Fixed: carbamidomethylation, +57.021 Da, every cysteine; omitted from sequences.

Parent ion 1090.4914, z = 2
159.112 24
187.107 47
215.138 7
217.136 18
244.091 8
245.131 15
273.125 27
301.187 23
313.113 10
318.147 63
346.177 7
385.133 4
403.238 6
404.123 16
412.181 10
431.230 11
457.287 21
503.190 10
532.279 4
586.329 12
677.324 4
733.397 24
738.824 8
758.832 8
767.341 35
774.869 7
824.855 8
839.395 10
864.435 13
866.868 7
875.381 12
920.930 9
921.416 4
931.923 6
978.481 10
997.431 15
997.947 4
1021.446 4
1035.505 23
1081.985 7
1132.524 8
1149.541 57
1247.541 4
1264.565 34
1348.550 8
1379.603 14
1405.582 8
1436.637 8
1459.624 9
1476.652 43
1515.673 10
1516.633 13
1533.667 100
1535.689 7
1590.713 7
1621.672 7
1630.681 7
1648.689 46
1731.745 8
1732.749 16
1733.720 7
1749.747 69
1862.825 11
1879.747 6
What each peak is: 301.187 is y3 +PGK, 457.287 is y4 +R, 586.329 is y5 +E, 733.397 is y6 +F, 864.435 is y7 +M, 978.481 is y8 +N, 1035.505 is y9 +G, 1149.541 is y10 +N, 1264.565 is y11 +D, 1379.603 is y12 +D, 1476.652 is y13 +P, 738.824 is y13++, 1533.667 is y14 +G, 767.341 is y14++, 1648.689 is y15 +D, 824.855 is y15++, 1749.747 is y16 +T, 875.381 is y16++, 1862.825 is y17 +I, 931.923 is y17++, 997.431 is y18++ +M, 187.107 is b2 +SV, 318.147 is b3 +M, 431.230 is b4 +I, 532.279 is b5 +T, 1132.524 is y10-NH3, 1247.541 is y11-NH3, 1459.624 is y13-NH3, 1515.673 is y14-H2O, 1516.633 is y14-NH3, 758.832 is y14-NH3++, 1630.681 is y15-H2O, 1731.745 is y16-H2O, 866.868 is y16-NH3++, 159.112 is a2, 403.238 is a4, 1081.985 is precursor-NH3++, 215.138 is internal IT, 217.136 is internal MI-CO, 245.131 is internal MI, 346.177 is internal MIT, 385.133 is internal DGPD
Peptide matches:
#1 SVMITDGPDDNGNMFERPGK, confident, 99%
Modifications: none
Elemental formula: C90H142N26O33S2
Monoisotopic mass: 2178.9674 Da
Error: +0.4 ppm
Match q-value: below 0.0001
From protein: CYC1 (MEDL_29731, A0A8S3S9P6)
Position in protein: 131-150
Protein's organism: Mytilus edulis
Residues the ladder does not order: S1-V2, P18-K20

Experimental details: The sample was obtained from Mytilus edulis. Sample details: material: digestive gland mitochondria; extract: phosphoprotein enrichment; treatment: hypoxia-reoxygenation (10 min anoxia, 15 min reoxygenation). Peptides were produced with trypsin as the protease. The peptides were measured on Q Exactive.